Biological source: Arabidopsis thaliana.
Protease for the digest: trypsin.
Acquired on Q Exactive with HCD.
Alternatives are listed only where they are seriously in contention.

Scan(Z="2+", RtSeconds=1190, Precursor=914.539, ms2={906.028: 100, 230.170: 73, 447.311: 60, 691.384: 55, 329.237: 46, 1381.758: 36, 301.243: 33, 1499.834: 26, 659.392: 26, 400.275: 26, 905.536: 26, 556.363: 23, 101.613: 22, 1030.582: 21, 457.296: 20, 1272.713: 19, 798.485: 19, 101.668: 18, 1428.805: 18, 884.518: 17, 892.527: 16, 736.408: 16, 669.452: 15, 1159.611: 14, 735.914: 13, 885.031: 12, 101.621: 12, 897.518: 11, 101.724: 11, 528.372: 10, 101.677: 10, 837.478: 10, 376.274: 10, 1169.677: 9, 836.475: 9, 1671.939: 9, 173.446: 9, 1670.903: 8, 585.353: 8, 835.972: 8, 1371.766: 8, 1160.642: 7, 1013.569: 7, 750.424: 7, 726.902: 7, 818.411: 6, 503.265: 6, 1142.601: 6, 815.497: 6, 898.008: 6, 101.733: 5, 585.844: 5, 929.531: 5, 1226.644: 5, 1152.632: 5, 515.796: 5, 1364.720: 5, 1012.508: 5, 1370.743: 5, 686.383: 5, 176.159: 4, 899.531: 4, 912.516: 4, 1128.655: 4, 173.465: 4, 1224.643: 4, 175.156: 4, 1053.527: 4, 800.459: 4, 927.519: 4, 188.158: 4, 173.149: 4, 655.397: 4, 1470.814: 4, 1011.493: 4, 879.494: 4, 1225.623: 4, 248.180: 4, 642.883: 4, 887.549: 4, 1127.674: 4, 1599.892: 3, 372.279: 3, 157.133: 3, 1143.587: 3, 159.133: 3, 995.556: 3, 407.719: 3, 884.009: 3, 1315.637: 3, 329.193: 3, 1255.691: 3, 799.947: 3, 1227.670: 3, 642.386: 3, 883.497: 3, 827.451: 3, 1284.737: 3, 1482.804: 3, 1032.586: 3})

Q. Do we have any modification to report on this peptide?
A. Yes, modified as follows: a TMT 6/10/11-plex tag on the N-terminus and a TMT 6/10/11-plex tag on K13.

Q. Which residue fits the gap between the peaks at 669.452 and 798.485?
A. For a gap of 129.033, the match is glutamate (E), with residue mass 129.043.

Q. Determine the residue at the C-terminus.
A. Lysine, K.

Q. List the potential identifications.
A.
1. [TMT6plex]-VAGVLETNRPDAK[TMT6plex] (99%)

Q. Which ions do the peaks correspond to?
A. 230.17 -> cleaved tag; 301.24 -> a1+; 329.24 -> b1+; 372.28 -> a2+; 376.27 -> y1+; 400.28 -> b2+; 447.31 -> y2+; 457.30 -> b3+; 515.80 -> y7++; 528.37 -> a4+; 556.36 -> b4+; 585.35 -> b9++; 659.39 -> y4+; 669.45 -> b5+; 686.38 -> y10++; 691.38 -> b11++; 726.90 -> b12++; 750.42 -> y12++; 798.49 -> b6+; 815.50 -> y5+; 899.53 -> b7+; 905.54 -> precursor-H2O++; 906.03 -> precursor-NH3++; 912.52 -> y6-NH3+; 929.53 -> y6+; 995.56 -> b8-H2O+; 1013.57 -> b8+; 1030.58 -> y7+; 1142.60 -> y8-NH3+; 1159.61 -> y8+; 1169.68 -> b9+; 1255.69 -> y9-NH3+; 1272.71 -> y9+; 1364.72 -> b11-NH3+; 1371.77 -> y10+; 1381.76 -> b11+; 1428.81 -> y11+; 1482.80 -> y12-NH3+; 1499.83 -> y12+

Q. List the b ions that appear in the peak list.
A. b1, b2, b3, b4, b5, b6, b7, b8, b9, b11 and b12.

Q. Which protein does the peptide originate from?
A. 26S proteasome non-ATPase regulatory subunit 6 homolog (RPN7, Q93Y35), residues 348 to 360.

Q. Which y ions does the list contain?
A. y1, y2, y4, y5, y6, y7, y8, y9, y10, y11 and y12.